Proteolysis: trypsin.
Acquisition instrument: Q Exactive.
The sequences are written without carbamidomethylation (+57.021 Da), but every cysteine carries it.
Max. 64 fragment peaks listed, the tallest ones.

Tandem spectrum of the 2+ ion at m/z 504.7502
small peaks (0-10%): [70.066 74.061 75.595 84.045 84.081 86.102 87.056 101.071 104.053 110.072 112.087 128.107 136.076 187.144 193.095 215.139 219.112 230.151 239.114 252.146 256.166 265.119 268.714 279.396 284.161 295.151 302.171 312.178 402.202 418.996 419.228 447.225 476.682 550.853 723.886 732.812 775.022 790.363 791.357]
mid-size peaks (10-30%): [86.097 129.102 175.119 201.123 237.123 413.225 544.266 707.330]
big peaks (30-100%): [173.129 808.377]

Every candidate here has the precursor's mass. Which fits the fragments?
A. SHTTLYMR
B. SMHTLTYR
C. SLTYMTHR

C, SLTYMTHR.

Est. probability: 99%
Annotation:
175.119  y1
312.178  y2
413.225  y3
544.266  y4
707.330  y5
808.377  y6
201.123  b2
302.171  b3
295.151  y2-17
790.363  y6-18
791.357  y6-17
284.161  b3-18
447.225  b4-18
173.129  a2
187.144  int(LT-28)
215.139  int(LT)
237.123  int(TY-28)
239.114  int(TH)
265.119  int(TY)
74.061  imm. T
86.097  imm. L/I
104.053  imm. M
110.072  imm. H
112.087  imm. R-17
136.076  imm. Y